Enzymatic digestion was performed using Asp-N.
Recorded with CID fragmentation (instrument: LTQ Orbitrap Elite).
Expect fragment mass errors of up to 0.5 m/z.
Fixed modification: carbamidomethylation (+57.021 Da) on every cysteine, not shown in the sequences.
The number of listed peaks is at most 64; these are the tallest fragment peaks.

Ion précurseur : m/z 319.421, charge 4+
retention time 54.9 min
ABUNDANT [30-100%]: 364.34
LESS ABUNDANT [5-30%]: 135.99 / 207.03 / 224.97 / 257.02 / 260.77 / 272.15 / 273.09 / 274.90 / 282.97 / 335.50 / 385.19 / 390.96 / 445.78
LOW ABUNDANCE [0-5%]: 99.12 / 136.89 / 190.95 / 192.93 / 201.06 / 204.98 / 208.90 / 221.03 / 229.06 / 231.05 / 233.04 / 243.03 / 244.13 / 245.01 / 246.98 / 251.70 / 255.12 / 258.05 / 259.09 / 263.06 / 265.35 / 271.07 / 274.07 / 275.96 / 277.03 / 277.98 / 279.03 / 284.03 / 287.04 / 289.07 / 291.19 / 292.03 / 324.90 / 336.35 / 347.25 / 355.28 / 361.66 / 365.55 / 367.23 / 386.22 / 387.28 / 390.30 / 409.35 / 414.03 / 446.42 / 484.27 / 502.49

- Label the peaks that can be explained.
  Y immonium 135.99
b2-17 255.12
b2 272.15
y8^3+ or y5^2+ 335.50
y6^2+ 364.34
b3 385.19
b3 13C 386.22
y7^2+ 445.78

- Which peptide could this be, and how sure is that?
  DRLYGWHSIK [confident]

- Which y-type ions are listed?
  y6 and y7.

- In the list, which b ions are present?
  b2 and b3.

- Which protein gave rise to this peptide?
  Eukaryotic translation initiation factor 5B (SPAC56F8.03, Q10251), residues 612 to 621.

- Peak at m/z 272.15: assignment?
  That peak, m/z 272.15, is b2: the first 2 residues (DR), charge 1+.